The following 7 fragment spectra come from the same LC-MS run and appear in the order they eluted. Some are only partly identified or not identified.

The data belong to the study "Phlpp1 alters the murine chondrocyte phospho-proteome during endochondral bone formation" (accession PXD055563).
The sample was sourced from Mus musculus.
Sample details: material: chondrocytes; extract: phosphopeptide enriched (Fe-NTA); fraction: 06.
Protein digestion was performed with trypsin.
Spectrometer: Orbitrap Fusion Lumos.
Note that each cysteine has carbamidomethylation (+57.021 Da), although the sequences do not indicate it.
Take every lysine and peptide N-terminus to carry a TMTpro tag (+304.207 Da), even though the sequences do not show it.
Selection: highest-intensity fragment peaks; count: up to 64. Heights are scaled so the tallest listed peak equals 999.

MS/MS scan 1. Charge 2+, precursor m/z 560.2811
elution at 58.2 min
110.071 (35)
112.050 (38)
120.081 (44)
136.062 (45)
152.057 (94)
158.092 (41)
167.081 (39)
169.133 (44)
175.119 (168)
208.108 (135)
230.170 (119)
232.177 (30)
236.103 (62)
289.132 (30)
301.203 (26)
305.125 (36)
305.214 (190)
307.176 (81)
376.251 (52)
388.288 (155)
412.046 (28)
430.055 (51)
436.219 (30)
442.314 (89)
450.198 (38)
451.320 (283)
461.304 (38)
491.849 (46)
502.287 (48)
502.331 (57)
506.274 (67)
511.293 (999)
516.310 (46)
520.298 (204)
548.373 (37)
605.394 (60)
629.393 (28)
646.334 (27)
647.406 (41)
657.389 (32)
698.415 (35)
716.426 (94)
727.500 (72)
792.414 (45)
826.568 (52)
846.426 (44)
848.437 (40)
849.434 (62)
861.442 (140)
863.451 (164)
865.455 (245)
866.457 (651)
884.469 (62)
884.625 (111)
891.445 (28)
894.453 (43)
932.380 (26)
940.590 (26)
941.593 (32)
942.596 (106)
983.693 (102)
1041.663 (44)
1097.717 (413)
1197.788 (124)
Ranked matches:
1. AAS(ph)LSMR	95%
PTMs: phosphorylation on S3; Matched intensity: 27%; From protein: BCL2/adenovirus E1B 19 kDa protein-interacting protein 3-like (Bnip3l, Q9Z2F7); Protein's organism: Mus musculus; Observed mass: 1118.548 Da
Peak annotations:
110.071 (35) [?]
112.050 (38) [?]
120.081 (44) [?]
136.062 (45) [?]
152.057 (94) [?]
158.092 (41) [y(1)-NH3]
167.081 (39) [?]
169.133 (44) [?]
175.119 (168) [y(1)]
208.108 (135) [?]
230.170 (119) [?]
232.177 (30) [?]
236.103 (62) [?]
289.132 (30) [y(2)-NH3]
301.203 (26) [?]
305.125 (36) [?]
305.214 (190) [intact tag]
307.176 (81) [?]
376.251 (52) [b(1)]
388.288 (155) [?]
412.046 (28) [?]
430.055 (51) [?]
436.219 (30) [?]
442.314 (89) [?]
450.198 (38) [?]
451.320 (283) [?]
461.304 (38) [?]
491.849 (46) [?]
502.287 (48) [?]
502.331 (57) [?]
506.274 (67) [y(4)]
511.293 (999) [precursor-H3PO4^2]
516.310 (46) [b(3)-H3PO4]
520.298 (204) [?]
548.373 (37) [?]
605.394 (60) [?]
629.393 (28) [b(4)-H3PO4]
646.334 (27) [y(6)-H3PO4]
647.406 (41) [?]
657.389 (32) [?]
698.415 (35) [?]
716.426 (94) [b(5)-H3PO4]
727.500 (72) [?]
792.414 (45) [?]
826.568 (52) [?]
846.426 (44) [?]
848.437 (40) [?]
849.434 (62) [?]
861.442 (140) [?]
863.451 (164) [?]
865.455 (245) [?]
866.457 (651) [?]
884.469 (62) [?]
884.625 (111) [?]
891.445 (28) [?]
894.453 (43) [?]
932.380 (26) [?]
940.590 (26) [?]
941.593 (32) [?]
942.596 (106) [?]
983.693 (102) [?]
1041.663 (44) [?]
1097.717 (413) [?]
1197.788 (124) [?]

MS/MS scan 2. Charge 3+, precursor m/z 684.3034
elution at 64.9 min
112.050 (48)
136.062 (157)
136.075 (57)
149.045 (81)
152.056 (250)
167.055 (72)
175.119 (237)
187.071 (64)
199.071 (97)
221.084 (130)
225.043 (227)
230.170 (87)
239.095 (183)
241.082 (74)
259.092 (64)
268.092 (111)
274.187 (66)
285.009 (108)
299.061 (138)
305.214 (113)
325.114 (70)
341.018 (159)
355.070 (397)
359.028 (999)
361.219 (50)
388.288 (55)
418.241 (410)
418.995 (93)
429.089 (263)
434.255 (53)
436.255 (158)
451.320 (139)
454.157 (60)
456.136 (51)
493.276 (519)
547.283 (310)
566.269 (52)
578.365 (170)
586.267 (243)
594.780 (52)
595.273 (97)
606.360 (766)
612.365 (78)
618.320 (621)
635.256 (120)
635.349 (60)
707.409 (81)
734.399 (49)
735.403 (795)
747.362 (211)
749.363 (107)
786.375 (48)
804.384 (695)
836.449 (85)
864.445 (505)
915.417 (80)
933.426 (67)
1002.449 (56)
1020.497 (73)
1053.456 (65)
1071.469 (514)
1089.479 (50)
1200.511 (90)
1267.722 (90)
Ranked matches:
1. MGLEESS(ph)EGEAEGSVR	80%
2. MGLEES(ph)SEGEAEGSVR	15%
From protein: HIRA-interacting protein 3 (Hirip3, Q8BLH7); Protein's organism: Mus musculus; Observed mass: 2049.888 Da
Peak annotations (first sequence):
112.050 (48) [?]
136.062 (157) [?]
136.075 (57) [?]
149.045 (81) [?]
152.056 (250) [?]
167.055 (72) [?]
175.119 (237) [y(1)]
187.071 (64) [int. EG]
199.071 (97) [?]
221.084 (130) [?]
225.043 (227) [?]
230.170 (87) [?]
239.095 (183) [?]
241.082 (74) [int. EE-H2O]
259.092 (64) [int. EE]
268.092 (111) [?]
274.187 (66) [y(2)]
285.009 (108) [?]
299.061 (138) [?]
305.214 (113) [intact tag]
325.114 (70) [?]
341.018 (159) [?]
355.070 (397) [?]
359.028 (999) [?]
361.219 (50) [y(3)]
388.288 (55) [?]
418.241 (410) [y(4)]
418.995 (93) [?]
429.089 (263) [?]
434.255 (53) [?]
436.255 (158) [b(1)]
451.320 (139) [?]
454.157 (60) [?]
456.136 (51) [?]
493.276 (519) [b(2)]
547.283 (310) [y(5)]
566.269 (52) [?]
578.365 (170) [a(3)]
586.267 (243) [?]
594.780 (52) [?]
595.273 (97) [?]
606.360 (766) [b(3)]
612.365 (78) [?]
618.320 (621) [y(6)]
635.256 (120) [?]
635.349 (60) [?]
707.409 (81) [a(4)]
734.399 (49) [?]
735.403 (795) [b(4)]
747.362 (211) [y(7)]
749.363 (107) [?]
786.375 (48) [y(8)-H2O]
804.384 (695) [y(8)]
836.449 (85) [a(5)]
864.445 (505) [b(5)]
915.417 (80) [y(9)-H2O]
933.426 (67) [y(9)]
1002.449 (56) [y(10)-H3PO4]
1020.497 (73) [b(7)-H3PO4]
1053.456 (65) [?]
1071.469 (514) [?]
1089.479 (50) [y(11)-H3PO4]
1200.511 (90) [?]
1267.722 (90) [?]

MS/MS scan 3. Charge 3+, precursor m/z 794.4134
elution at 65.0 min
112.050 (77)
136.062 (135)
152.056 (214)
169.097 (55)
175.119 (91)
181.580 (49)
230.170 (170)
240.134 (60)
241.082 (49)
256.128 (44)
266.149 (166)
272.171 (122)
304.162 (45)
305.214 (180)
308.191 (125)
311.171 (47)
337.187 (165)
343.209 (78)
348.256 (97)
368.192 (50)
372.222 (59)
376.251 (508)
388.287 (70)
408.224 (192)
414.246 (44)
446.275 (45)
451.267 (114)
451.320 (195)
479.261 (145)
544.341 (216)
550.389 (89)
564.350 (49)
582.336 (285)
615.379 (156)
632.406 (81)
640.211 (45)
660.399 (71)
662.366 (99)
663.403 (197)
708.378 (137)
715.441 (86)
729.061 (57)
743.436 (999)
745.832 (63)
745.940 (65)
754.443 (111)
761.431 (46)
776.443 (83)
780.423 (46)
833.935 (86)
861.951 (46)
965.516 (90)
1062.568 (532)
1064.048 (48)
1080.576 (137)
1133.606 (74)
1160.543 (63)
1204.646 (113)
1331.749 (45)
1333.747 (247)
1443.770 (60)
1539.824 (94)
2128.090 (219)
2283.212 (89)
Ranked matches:
1. APAAQPPAAAAPSAVGS(ph)PAAAPR	98%
PTMs: phosphorylation on S17; Matched intensity: 56%; Observed mass: 2380.218 Da
Peak annotations:
112.050 (77) [?]
136.062 (135) [?]
152.056 (214) [?]
169.097 (55) [int. PA]
175.119 (91) [y(1)]
181.580 (49) [?]
230.170 (170) [?]
240.134 (60) [int. PAA]
241.082 (49) [?]
256.128 (44) [int. APS]
266.149 (166) [int. PPA]
272.171 (122) [y(2)]
304.162 (45) [?]
305.214 (180) [intact tag]
308.191 (125) [?]
311.171 (47) [int. PAAA]
337.187 (165) [int. PPAA]
343.209 (78) [y(3)]
348.256 (97) [a(1)]
368.192 (50) [int. PAAQ]
372.222 (59) [?]
376.251 (508) [b(1)]
388.287 (70) [?]
408.224 (192) [int. PPAAA]
414.246 (44) [y(4)]
446.275 (45) [?]
451.267 (114) [?]
451.320 (195) [?]
479.261 (145) [int. PPAAAA]
544.341 (216) [b(3)]
550.389 (89) [?]
564.350 (49) [?]
582.336 (285) [y(6)]
615.379 (156) [b(4)]
632.406 (81) [?]
640.211 (45) [?]
660.399 (71) [?]
662.366 (99) [?]
663.403 (197) [?]
708.378 (137) [y(8)-H3PO4]
715.441 (86) [a(5)]
729.061 (57) [?]
743.436 (999) [b(5)]
745.832 (63) [?]
745.940 (65) [?]
754.443 (111) [?]
761.431 (46) [?]
776.443 (83) [?]
780.423 (46) [?]
833.935 (86) [?]
861.951 (46) [?]
965.516 (90) [y(11)-H3PO4]
1062.568 (532) [y(12)-H3PO4]
1064.048 (48) [?]
1080.576 (137) [?]
1133.606 (74) [?]
1160.543 (63) [y(12)]
1204.646 (113) [?]
1331.749 (45) [?]
1333.747 (247) [?]
1443.770 (60) [y(17)-H3PO4]
1539.824 (94) [?]
2128.090 (219) [?]
2283.212 (89) [?]

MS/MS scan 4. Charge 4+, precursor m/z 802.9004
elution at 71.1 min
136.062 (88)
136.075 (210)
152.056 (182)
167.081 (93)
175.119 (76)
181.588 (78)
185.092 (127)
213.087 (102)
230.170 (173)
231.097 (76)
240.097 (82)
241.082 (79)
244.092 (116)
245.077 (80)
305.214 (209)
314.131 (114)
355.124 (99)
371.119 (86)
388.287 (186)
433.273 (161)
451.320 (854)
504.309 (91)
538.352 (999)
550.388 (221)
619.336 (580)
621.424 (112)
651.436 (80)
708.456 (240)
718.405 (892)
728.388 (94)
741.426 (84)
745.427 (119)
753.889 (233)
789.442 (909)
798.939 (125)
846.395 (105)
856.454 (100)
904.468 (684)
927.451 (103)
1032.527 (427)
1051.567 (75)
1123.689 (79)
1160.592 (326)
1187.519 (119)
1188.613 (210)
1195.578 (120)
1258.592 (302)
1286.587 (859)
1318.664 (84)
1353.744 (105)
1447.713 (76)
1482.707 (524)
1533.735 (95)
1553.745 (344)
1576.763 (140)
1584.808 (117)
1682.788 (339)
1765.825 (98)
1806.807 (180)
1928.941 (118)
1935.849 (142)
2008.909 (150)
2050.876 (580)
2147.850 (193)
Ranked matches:
1. RQSS(ph)PSCVPVAETSSSIGNGDGISK	65%
2. RQSSPS(ph)CVPVAETSSSIGNGDGISK	15%
3. RQS(ph)SPSCVPVAETSSSIGNGDGISK	10%
From protein: Mitogen-activated protein kinase kinase kinase kinase 5 (Map4k5, Q8BPM2); Protein's organism: Mus musculus; Observed mass: 3207.572 Da
Peak annotations (first sequence):
136.062 (88) [?]
136.075 (210) [?]
152.056 (182) [?]
167.081 (93) [int. PS-H2O]
175.119 (76) [?]
181.588 (78) [?]
185.092 (127) [int. PS]
213.087 (102) [int. ET-H2O]
230.170 (173) [?]
231.097 (76) [int. ET]
240.097 (82) [?]
241.082 (79) [?]
244.092 (116) [?]
245.077 (80) [?]
305.214 (209) [intact tag]
314.131 (114) [?]
355.124 (99) [?]
371.119 (86) [?]
388.287 (186) [?]
433.273 (161) [?]
451.320 (854) [y(1)]
504.309 (91) [?]
538.352 (999) [y(2)]
550.388 (221) [?]
619.336 (580) [?]
621.424 (112) [?]
651.436 (80) [y(3)]
708.456 (240) [y(4)]
718.405 (892) [?]
728.388 (94) [b(11)-H3PO4^2]
741.426 (84) [?]
745.427 (119) [b(4)-H3PO4]
753.889 (233) [?]
789.442 (909) [?]
798.939 (125) [?]
846.395 (105) [?]
856.454 (100) [?]
904.468 (684) [y(16)-H2O^2]
927.451 (103) [?]
1032.527 (427) [?]
1051.567 (75) [y(8)]
1123.689 (79) [?]
1160.592 (326) [?]
1187.519 (119) [b(7)]
1188.613 (210) [b(8)-H3PO4]
1195.578 (120) [?]
1258.592 (302) [a(8)]
1286.587 (859) [b(8)]
1318.664 (84) [?]
1353.744 (105) [?]
1447.713 (76) [?]
1482.707 (524) [b(10)]
1533.735 (95) [?]
1553.745 (344) [b(11)]
1576.763 (140) [?]
1584.808 (117) [b(12)-H3PO4]
1682.788 (339) [b(12)]
1765.825 (98) [b(13)-H2O]
1806.807 (180) [?]
1928.941 (118) [?]
1935.849 (142) [?]
2008.909 (150) [?]
2050.876 (580) [?]
2147.850 (193) [?]

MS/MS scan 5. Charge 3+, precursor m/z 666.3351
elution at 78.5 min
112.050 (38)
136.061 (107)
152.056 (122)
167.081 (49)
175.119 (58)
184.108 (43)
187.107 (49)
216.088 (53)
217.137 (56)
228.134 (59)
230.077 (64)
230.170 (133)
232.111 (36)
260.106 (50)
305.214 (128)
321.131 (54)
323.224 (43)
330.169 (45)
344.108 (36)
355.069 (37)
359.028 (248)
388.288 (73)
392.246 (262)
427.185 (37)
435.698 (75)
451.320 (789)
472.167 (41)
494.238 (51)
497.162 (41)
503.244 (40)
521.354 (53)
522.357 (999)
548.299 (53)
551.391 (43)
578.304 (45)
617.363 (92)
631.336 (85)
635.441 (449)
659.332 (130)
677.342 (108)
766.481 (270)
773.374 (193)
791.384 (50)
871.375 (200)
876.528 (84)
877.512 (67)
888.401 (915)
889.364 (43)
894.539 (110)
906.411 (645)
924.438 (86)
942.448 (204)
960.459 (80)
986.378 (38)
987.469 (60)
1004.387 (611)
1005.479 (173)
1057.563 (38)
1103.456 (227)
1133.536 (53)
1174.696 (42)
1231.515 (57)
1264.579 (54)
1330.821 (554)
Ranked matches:
1. SSS(ph)ENDVQMLAK	55%
2. SS(ph)SENDVQMLAK	40%
From protein: FH2 domain-containing protein 1 (Fhdc1, Q3ULZ2); Protein's organism: Mus musculus; Observed mass: 1995.983 Da
Peak annotations (first sequence):
112.050 (38) [?]
136.061 (107) [?]
152.056 (122) [?]
167.081 (49) [?]
175.119 (58) [?]
184.108 (43) [?]
187.107 (49) [?]
216.088 (53) [?]
217.137 (56) [?]
228.134 (59) [int. VQ]
230.077 (64) [int. ND]
230.170 (133) [?]
232.111 (36) [int. QM-CO]
260.106 (50) [int. QM]
305.214 (128) [intact tag]
321.131 (54) [?]
323.224 (43) [?]
330.169 (45) [?]
344.108 (36) [?]
355.069 (37) [?]
359.028 (248) [?]
388.288 (73) [?]
392.246 (262) [b(1)]
427.185 (37) [?]
435.698 (75) [?]
451.320 (789) [y(1)]
472.167 (41) [?]
494.238 (51) [?]
497.162 (41) [?]
503.244 (40) [?]
521.354 (53) [?]
522.357 (999) [y(2)]
548.299 (53) [b(3)-H3PO4]
551.391 (43) [?]
578.304 (45) [?]
617.363 (92) [?]
631.336 (85) [?]
635.441 (449) [y(3)]
659.332 (130) [?]
677.342 (108) [b(4)-H3PO4]
766.481 (270) [y(4)]
773.374 (193) [?]
791.384 (50) [b(5)-H3PO4]
871.375 (200) [?]
876.528 (84) [?]
877.512 (67) [y(5)-NH3]
888.401 (915) [?]
889.364 (43) [b(5)]
894.539 (110) [y(5)]
906.411 (645) [b(6)-H3PO4]
924.438 (86) [?]
942.448 (204) [?]
960.459 (80) [?]
986.378 (38) [b(6)-H2O]
987.469 (60) [?]
1004.387 (611) [b(6)]
1005.479 (173) [b(7)-H3PO4]
1057.563 (38) [?]
1103.456 (227) [b(7)]
1133.536 (53) [b(8)-H3PO4]
1174.696 (42) [?]
1231.515 (57) [b(8)]
1264.579 (54) [b(9)-H3PO4]
1330.821 (554) [?]

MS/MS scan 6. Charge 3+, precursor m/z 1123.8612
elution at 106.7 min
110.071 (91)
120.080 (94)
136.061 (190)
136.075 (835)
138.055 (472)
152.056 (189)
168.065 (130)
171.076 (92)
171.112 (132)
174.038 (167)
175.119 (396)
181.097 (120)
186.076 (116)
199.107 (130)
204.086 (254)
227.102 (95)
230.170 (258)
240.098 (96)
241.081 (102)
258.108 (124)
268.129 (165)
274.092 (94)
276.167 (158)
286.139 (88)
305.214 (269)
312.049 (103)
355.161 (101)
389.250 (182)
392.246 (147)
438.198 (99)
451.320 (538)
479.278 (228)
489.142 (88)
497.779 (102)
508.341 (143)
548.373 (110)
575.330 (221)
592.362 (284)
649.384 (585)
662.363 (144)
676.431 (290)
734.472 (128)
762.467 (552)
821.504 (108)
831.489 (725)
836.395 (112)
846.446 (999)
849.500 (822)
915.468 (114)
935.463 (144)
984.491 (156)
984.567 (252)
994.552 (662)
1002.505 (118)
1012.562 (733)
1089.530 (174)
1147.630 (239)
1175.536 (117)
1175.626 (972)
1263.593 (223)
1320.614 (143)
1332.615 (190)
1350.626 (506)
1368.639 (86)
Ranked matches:
1. SSLGLSYYPTSSTSSVSSSSSS(ph)PSSWLTR	95%
PTMs: phosphorylation on S22; Matched intensity: 69%; From protein: Emerin (Emd, O08579); Protein's organism: Mus musculus; Observed mass: 3368.562 Da
Peak annotations:
110.071 (91) [?]
120.080 (94) [?]
136.061 (190) [?]
136.075 (835) [Imm-Y]
138.055 (472) [?]
152.056 (189) [?]
168.065 (130) [?]
171.076 (92) [?]
171.112 (132) [int. LG]
174.038 (167) [?]
175.119 (396) [y(1)]
181.097 (120) [int. PT-H2O]
186.076 (116) [?]
199.107 (130) [int. PT]
204.086 (254) [?]
227.102 (95) [?]
230.170 (258) [?]
240.098 (96) [?]
241.081 (102) [?]
258.108 (124) [?]
268.129 (165) [int. PTS-H2O]
274.092 (94) [?]
276.167 (158) [y(2)]
286.139 (88) [int. PTS]
305.214 (269) [intact tag]
312.049 (103) [?]
355.161 (101) [?]
389.250 (182) [y(3)]
392.246 (147) [b(1)]
438.198 (99) [?]
451.320 (538) [?]
479.278 (228) [b(2)]
489.142 (88) [?]
497.779 (102) [?]
508.341 (143) [?]
548.373 (110) [?]
575.330 (221) [y(4)]
592.362 (284) [b(3)]
649.384 (585) [b(4)]
662.363 (144) [y(5)]
676.431 (290) [?]
734.472 (128) [a(5)]
762.467 (552) [b(5)]
821.504 (108) [a(6)]
831.489 (725) [b(6)-H2O]
836.395 (112) [?]
846.446 (999) [y(7)]
849.500 (822) [b(6)]
915.468 (114) [y(8)-H3PO4]
935.463 (144) [?]
984.491 (156) [?]
984.567 (252) [a(7)]
994.552 (662) [b(7)-H2O]
1002.505 (118) [y(9)-H3PO4]
1012.562 (733) [b(7)]
1089.530 (174) [y(10)-H3PO4]
1147.630 (239) [a(8)]
1175.536 (117) [?]
1175.626 (972) [b(8)]
1263.593 (223) [y(12)-H3PO4]
1320.614 (143) [?]
1332.615 (190) [?]
1350.626 (506) [y(13)-H3PO4]
1368.639 (86) [?]

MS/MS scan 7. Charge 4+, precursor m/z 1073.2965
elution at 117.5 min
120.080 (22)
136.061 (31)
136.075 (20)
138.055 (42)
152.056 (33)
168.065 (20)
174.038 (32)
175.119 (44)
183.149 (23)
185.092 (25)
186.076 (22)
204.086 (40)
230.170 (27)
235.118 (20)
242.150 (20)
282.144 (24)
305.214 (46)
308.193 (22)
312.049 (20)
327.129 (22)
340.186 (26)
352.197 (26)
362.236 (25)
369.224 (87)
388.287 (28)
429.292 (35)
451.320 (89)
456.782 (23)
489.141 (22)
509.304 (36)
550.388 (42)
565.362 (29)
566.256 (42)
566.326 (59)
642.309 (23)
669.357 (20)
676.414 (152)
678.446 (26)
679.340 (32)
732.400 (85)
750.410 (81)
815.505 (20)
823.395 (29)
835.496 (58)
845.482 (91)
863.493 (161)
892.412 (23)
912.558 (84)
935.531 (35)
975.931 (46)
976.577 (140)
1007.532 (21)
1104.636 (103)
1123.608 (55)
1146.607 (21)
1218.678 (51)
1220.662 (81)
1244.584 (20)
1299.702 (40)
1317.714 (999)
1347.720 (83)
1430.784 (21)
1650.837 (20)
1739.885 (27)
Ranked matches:
1. GFGPSILQNETYGAILSGS(ph)PPSSQSIPPSTTSAPPLPPR	65%
2. GFGPSILQNETYGAILS(ph)GSPPSSQSIPPSTTSAPPLPPR	20%
3. something unlisted	15%
From protein: Arf-GAP with SH3 domain, ANK repeat and PH domain-containing protein 2 (Asap2, Q7SIG6); Protein's organism: Mus musculus; Observed mass: 4289.157 Da
Peak annotations (first sequence):
120.080 (22) [Imm-F]
136.061 (31) [?]
136.075 (20) [Imm-Y]
138.055 (42) [?]
152.056 (33) [?]
168.065 (20) [?]
174.038 (32) [?]
175.119 (44) [y(1)]
183.149 (23) [?]
185.092 (25) [int. PS]
186.076 (22) [?]
204.086 (40) [?]
230.170 (27) [?]
235.118 (20) [?]
242.150 (20) [int. LQ]
282.144 (24) [int. PPS]
305.214 (46) [intact tag]
308.193 (22) [?]
312.049 (20) [?]
327.129 (22) [?]
340.186 (26) [?]
352.197 (26) [y(3)-NH3]
362.236 (25) [b(1)]
369.224 (87) [y(3)]
388.287 (28) [?]
429.292 (35) [?]
451.320 (89) [?]
456.782 (23) [?]
489.141 (22) [?]
509.304 (36) [b(2)]
550.388 (42) [?]
565.362 (29) [?]
566.256 (42) [?]
566.326 (59) [b(3)]
642.309 (23) [?]
669.357 (20) [?]
676.414 (152) [y(6)]
678.446 (26) [?]
679.340 (32) [?]
732.400 (85) [b(5)-H2O]
750.410 (81) [b(5)]
815.505 (20) [?]
823.395 (29) [?]
835.496 (58) [a(6)]
845.482 (91) [b(6)-H2O]
863.493 (161) [b(6)]
892.412 (23) [?]
912.558 (84) [?]
935.531 (35) [y(9)]
975.931 (46) [?]
976.577 (140) [b(7)]
1007.532 (21) [y(20)^2]
1104.636 (103) [b(8)]
1123.608 (55) [y(11)]
1146.607 (21) [?]
1218.678 (51) [b(9)]
1220.662 (81) [y(12)]
1244.584 (20) [?]
1299.702 (40) [y(13)-H2O]
1317.714 (999) [y(13)]
1347.720 (83) [b(10)]
1430.784 (21) [?]
1650.837 (20) [b(13)-H2O]
1739.885 (27) [b(14)]